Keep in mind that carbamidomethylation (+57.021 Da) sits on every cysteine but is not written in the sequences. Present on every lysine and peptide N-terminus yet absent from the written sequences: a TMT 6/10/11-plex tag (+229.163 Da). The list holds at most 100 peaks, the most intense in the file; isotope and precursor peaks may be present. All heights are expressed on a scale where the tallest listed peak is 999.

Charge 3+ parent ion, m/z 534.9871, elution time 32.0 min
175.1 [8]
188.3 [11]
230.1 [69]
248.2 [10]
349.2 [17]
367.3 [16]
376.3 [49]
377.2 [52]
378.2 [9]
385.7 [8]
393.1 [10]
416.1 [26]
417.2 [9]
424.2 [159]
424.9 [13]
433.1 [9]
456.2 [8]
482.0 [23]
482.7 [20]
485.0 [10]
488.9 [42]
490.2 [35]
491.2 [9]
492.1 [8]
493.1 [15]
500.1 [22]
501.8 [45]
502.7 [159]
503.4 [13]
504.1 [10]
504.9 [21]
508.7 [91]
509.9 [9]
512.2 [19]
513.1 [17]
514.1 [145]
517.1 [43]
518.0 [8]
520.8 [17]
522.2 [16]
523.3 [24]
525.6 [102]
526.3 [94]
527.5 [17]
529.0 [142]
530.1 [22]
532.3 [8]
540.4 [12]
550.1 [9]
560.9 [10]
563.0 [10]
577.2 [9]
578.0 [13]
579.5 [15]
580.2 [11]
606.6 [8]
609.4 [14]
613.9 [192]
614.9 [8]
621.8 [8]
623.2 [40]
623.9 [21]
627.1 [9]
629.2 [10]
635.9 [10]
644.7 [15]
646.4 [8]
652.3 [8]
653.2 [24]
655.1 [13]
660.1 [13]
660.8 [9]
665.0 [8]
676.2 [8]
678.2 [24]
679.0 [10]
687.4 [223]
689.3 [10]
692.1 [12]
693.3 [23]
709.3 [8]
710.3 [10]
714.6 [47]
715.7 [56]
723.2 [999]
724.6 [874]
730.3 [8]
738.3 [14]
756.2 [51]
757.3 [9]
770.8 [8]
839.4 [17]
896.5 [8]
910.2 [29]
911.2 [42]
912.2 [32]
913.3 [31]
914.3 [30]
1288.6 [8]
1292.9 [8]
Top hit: FYSENKK - 90%
Modifications: only the fixed ones
Chemical formula: C66[13C]12H122N13[15N]3O19
Theoretical neutral mass: 1601.9386 Da
Error: +0.6 ppm
Explained intensity: 15%
Cleavages seen: 4 of 6
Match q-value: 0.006
Measured neutral mass: 1601.939 Da
Peak identities: y1 = 376.3; b1 = 377.2; b1 isotope = 378.2; y3(2+) = 424.2; y4(2+) = 488.9; precursor-18(3+) = 529.0; y6(2+) = 613.9; y2-18 = 715.7

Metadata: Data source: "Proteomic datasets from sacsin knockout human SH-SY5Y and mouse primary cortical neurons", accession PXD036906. The specimen is from Mus musculus. Enzyme used for proteolysis: trypsin. Fragmentation | CID. MS2 resolution: low (0.5 m/z tolerance).